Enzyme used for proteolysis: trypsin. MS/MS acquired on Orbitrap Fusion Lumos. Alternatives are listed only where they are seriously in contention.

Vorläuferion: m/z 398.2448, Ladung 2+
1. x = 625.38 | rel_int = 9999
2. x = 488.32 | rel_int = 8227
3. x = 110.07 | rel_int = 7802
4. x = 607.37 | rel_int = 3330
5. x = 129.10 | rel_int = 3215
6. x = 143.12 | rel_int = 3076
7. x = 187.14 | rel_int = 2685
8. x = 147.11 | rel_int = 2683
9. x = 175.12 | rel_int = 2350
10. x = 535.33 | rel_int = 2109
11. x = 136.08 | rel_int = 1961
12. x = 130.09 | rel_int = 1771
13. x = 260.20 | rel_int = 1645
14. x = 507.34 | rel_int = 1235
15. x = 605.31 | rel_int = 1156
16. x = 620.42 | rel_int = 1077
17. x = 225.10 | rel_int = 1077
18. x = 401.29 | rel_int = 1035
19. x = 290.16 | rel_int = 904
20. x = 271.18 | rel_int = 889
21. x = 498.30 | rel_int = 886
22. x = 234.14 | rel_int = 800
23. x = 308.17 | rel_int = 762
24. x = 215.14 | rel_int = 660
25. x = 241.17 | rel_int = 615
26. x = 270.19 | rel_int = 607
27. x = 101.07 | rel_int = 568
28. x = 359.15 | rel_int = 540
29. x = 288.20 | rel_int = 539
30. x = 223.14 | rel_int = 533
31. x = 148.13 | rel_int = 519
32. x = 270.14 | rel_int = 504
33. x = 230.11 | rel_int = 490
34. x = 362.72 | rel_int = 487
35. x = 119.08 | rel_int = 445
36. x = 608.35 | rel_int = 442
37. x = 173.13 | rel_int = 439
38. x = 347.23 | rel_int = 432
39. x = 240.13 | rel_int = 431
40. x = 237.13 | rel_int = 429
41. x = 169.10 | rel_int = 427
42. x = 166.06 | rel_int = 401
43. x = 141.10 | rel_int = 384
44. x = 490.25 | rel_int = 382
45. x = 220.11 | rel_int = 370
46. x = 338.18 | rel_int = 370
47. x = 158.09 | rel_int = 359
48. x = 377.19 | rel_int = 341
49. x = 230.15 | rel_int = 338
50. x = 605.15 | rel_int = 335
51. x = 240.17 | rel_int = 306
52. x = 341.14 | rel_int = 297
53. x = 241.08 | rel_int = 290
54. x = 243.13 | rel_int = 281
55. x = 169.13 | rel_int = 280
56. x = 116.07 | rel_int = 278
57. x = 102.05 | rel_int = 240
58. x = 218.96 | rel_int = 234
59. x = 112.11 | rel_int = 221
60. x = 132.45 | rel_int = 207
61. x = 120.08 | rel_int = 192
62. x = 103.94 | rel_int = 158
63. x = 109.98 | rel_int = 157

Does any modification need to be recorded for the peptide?
No, there is none to report.

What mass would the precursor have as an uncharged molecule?
It comes to 794.475 Da, via (m/z − 1.00728) × 2.

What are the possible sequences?
AVHSILR, probability 0.99

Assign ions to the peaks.
mz,ion
175.12,y1
288.20,y2
401.29,y3
488.32,y4
625.38,y5
362.72,y6^2
308.17,b3
158.09,y1-17
270.19,y2-18
271.18,y2-17
607.37,y5-18
608.35,y5-17
290.16,b3-18
143.12,a2
225.10,int. HS
237.13,int. VH
338.18,int. HSI
110.07,H immonium

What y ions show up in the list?
y1, y2, y3, y4, y5 and y6.